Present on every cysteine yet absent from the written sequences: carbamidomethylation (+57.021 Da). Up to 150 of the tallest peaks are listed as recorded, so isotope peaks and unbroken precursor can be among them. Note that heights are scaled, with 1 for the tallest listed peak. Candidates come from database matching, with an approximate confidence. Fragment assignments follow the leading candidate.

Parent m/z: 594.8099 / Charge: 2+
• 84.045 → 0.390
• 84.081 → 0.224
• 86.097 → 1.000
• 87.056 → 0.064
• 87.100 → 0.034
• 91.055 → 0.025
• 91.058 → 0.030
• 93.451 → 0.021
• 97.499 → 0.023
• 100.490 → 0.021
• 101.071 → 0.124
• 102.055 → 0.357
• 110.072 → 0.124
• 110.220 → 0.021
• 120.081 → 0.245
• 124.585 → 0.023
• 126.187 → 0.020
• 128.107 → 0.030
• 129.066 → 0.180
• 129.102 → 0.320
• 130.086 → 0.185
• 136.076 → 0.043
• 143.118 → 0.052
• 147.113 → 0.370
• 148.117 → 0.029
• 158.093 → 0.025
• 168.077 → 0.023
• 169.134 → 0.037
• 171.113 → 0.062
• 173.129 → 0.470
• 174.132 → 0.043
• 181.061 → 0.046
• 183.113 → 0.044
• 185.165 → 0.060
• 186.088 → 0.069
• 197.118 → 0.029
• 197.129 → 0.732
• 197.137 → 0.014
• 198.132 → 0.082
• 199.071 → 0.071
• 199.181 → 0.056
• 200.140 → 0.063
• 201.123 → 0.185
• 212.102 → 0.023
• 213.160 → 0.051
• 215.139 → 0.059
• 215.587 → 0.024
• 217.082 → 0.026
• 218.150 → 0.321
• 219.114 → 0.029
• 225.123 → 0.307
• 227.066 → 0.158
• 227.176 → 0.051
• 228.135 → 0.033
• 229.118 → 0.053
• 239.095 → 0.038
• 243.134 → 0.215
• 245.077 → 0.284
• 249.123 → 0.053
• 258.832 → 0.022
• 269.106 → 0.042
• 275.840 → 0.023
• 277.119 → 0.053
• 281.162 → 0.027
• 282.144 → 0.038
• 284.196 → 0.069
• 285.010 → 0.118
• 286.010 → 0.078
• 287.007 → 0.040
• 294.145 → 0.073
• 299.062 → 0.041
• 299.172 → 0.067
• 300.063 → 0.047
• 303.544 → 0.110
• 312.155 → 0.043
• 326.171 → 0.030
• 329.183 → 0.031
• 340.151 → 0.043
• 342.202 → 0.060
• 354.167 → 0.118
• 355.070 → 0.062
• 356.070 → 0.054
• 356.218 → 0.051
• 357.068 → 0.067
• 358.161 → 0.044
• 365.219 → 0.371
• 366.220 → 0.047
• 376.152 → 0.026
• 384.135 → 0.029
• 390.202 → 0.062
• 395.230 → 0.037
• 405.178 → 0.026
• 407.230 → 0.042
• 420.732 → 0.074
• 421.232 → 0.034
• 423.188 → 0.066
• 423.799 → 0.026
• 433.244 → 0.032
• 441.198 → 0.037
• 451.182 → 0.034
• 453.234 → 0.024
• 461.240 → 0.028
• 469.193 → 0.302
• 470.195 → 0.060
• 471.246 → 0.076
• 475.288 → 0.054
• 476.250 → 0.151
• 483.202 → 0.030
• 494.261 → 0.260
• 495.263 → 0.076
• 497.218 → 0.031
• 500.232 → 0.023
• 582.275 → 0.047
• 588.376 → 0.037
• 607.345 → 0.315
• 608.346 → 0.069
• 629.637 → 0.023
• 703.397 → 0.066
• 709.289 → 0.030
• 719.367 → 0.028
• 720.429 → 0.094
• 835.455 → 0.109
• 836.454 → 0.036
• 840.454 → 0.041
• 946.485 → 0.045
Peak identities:
147.113	y1
218.150	y2
365.219	y3
494.261	y4
607.345	y5
720.429	y6
835.455	y7
225.123	b2
354.167	b3
469.193	b4
582.275	b5
129.102	y1-H2O
130.086	y1-NH3
200.140	y2-H2O
201.123	y2-NH3
476.250	y4-H2O
703.397	y6-NH3
946.485	y8-H2O
451.182	b4-H2O
84.045	a1
197.129	a2
326.171	a3
441.198	a4
199.181	internal LL-CO
215.139	internal IE-CO
217.082	internal ED-CO
219.114	internal FA
227.066	internal ED-H2O
227.176	internal LL
229.118	internal DL
243.134	internal IE
245.077	internal ED
249.123	internal EF-CO
277.119	internal EF
340.151	internal IED-H2O
342.202	internal DLL
356.218	internal LLE
358.161	internal IED
390.202	internal LEF
461.240	internal LEFA
471.246	internal IEDL
84.081	Imm-K-NH3
86.097	Imm-L/I
101.071	Imm-Q
102.055	Imm-E
120.081	Imm-F
87.100	Imm-L/I 13C
148.117	y1 13C
198.132	a2 13C
366.220	y3 13C
470.195	b4 13C
495.263	y4 13C
608.346	y5 13C
836.454	y7 13C
What it could be:
1. [-17.0265]-QIEDLLEFAK, near certain, 99%
Chemical formula: C55H85N11O18
Calculated mass: 1187.6074 Da
Bonds covered: 8 of 9
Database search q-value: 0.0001
Species: Staphylococcus aureus

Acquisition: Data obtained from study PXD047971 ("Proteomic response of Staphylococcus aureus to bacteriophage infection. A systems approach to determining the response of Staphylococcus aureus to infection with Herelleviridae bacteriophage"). The sample material stems from Staphylococcus aureus. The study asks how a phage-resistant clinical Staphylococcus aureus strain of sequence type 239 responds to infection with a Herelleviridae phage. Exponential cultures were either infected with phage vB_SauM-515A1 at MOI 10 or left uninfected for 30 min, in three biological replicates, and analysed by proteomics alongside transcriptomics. The protein sample was treated with trypsin for digestion. MS/MS acquired on Q Exactive HF.